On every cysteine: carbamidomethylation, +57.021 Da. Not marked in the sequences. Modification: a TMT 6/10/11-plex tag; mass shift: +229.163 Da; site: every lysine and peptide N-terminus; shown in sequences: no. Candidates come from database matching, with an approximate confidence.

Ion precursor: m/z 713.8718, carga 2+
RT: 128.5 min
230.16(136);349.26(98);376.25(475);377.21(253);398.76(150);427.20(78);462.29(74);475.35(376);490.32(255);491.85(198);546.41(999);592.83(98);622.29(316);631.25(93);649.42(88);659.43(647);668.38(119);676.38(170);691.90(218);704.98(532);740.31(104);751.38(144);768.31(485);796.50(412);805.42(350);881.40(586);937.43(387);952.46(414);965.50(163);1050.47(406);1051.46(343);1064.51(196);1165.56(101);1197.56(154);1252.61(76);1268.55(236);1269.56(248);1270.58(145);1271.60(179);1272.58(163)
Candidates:
1) FLWECVTSR - 0.99
Mods: only the fixed ones; Molecular formula: C62[13C]4H100N15[15N]O17S; Theoretical neutral mass: 1425.7278 Da; Explained intensity: 40%; Bonds covered: 8 of 8; Protein match: DNA repair and recombination protein RAD54-like (RAD54L, Q92698); Location: 163-171; Taxon: Homo sapiens; Observed mass: 1425.729 Da; Order taken from the database: none
What each peak is:
m/z 622.29: y5
m/z 751.38: y6
m/z 376.25: y6++
m/z 937.43: y7
m/z 1050.47: y8
m/z 377.21: b1
m/z 490.32: b2
m/z 676.38: b3
m/z 805.42: b4
m/z 965.50: b5
m/z 1064.51: b6
m/z 1165.56: b7
m/z 1252.61: b8
m/z 349.26: a1
m/z 704.98: parent-H2O++
m/z 1051.46: y8 isotope

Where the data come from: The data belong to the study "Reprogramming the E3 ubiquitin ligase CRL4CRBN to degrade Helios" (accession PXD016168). This one is from Homo sapiens. Conditions of this sample: run type: fraction series; strain: Jurkat; material: cells; health: T-cell acute lymphoblastic leukemia cell line; time: 4 hours; tmt channels: vehicle (DMSO) x3, ALV1 1 µM, ALV2 1 µM; fraction: 3. Protease: trypsin. How were the spectra acquired? On Orbitrap Fusion Lumos, using CID. MS2 resolution: low (0.5 m/z tolerance).